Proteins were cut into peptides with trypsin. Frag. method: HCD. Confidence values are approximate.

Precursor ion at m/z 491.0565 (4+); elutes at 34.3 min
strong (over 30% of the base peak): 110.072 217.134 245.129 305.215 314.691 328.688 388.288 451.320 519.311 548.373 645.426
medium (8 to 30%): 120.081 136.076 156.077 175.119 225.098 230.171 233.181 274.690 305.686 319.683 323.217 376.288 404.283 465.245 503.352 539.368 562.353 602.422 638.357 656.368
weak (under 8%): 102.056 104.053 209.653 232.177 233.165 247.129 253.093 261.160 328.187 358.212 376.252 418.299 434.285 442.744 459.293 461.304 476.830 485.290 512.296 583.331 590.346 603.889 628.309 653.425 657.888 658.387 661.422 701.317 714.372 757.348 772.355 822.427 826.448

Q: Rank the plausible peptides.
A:
#1 (tmtpro)-VN(deam)HVEK(tmtpro)PPK(tmtpro): 0.99

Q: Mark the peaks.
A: Imm-H at 110.07 | b3++ at 328.69 | b2 at 519.31 | y3 at 645.43 | y2 at 548.37 | tag ion at 305.22 | y1 at 451.32 | b1 at 404.28 | b3 at 656.37 | int. EK(tmtpro) at 562.35 | y2++ at 274.69 | b3-H2O++ at 319.68 | y4++ at 539.37 | y3++ at 323.22 | a1 at 376.29 | int. N(deam)H-CO at 225.10 | b3-H2O at 638.36 | Imm-E at 102.06 | y6++ at 653.43 | y5++ at 603.89 | int. VEK(tmtpro) at 661.42 | b5++ at 442.74 | int. N(deam)H at 253.09

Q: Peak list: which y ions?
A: y1, y2, y3, y4, y5 and y6.

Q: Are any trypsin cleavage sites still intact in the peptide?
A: None present.

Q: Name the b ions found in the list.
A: b1, b2, b3 and b5.

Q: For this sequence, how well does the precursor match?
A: The mass error is +2.1 ppm, as the calculated m/z is 491.0555.